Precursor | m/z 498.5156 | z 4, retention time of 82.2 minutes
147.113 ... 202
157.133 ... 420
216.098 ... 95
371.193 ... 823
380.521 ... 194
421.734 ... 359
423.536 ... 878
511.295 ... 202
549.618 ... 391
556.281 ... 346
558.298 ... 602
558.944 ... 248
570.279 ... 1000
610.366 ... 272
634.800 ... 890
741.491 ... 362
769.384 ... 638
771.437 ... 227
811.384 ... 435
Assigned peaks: y1 +K 147.113 | y5 511.295 | y6 +V 610.366 | b7 2+ 421.734 | b9 2+ +C[Carbamidomethyl]H 570.279 | b9 3+ 380.521 | b10 2+ +E 634.800 | b10 3+ 423.536 | b13 2+ +IVG 769.384 | b14 3+ +H 558.944
Best candidate: RGLPFRDC[Carbamidomethyl]HEIVGHAVK (confidence 99%)
Mods: carbamidomethylation on C8
Molecular formula: C87H139N29O23S
Monoisotopic mass: 1990.0319 Da
Bonds covered: 8 of 16
Protein: Argininosuccinate lyase (argH, P59618)
Observed mass: 1990.033 Da

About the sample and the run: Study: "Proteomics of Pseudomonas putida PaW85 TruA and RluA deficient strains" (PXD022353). The biological source of the sample is Pseudomonas putida KT2440. Experimental condition: strain: PaW85 (KT2440 isogenic); material: whole cells; genotype: truA deletion; medium: M9 glucose + casamino acids; time: mid-log phase. Enzymatic digestion was performed using trypsin. Spectra were acquired on LTQ Orbitrap XL.